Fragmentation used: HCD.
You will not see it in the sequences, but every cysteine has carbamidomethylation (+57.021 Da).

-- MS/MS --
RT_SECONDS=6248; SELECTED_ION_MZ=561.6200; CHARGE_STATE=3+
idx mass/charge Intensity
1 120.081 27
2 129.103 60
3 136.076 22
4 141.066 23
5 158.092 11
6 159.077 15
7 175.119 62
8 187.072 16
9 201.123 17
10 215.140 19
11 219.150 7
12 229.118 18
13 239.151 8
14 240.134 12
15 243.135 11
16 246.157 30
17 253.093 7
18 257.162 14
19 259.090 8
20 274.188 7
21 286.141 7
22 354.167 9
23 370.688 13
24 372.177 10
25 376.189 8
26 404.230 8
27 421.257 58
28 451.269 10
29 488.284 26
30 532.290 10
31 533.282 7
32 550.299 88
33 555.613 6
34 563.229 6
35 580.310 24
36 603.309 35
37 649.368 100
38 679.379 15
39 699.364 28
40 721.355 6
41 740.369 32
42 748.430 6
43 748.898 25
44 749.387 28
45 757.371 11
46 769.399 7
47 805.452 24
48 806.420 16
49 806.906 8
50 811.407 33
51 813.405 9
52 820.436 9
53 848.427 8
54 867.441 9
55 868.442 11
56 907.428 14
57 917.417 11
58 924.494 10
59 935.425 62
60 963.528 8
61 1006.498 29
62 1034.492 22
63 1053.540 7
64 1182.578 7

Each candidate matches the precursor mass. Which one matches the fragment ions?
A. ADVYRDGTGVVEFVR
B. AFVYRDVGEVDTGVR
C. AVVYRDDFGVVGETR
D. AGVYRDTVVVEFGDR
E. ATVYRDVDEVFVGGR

Result: A, ADVYRDGTGVVEFVR. Matches (b and y ions) = 14 for A, 3 for B, 2 for C, 2 for D and 2 for E.

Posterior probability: 99%
Ions assigned:
120.08: Imm-F
136.08: Imm-Y
158.09: y1-17
159.08: a2
175.12: y1
187.07: b2
201.12: int(VE-28)
229.12: int(VE)
257.16: y2-17
274.19: y2
286.14: b3
376.19: int(VEF)
404.23: y3-17
421.26: y3
532.29: y4-18
550.30: y4
649.37: y5
699.36: y12^2
748.43: y6
748.90: y13^2
805.45: y7
907.43: a9
917.42: b9-18
935.43: b9
963.53: y9
1006.50: a10
1034.49: b10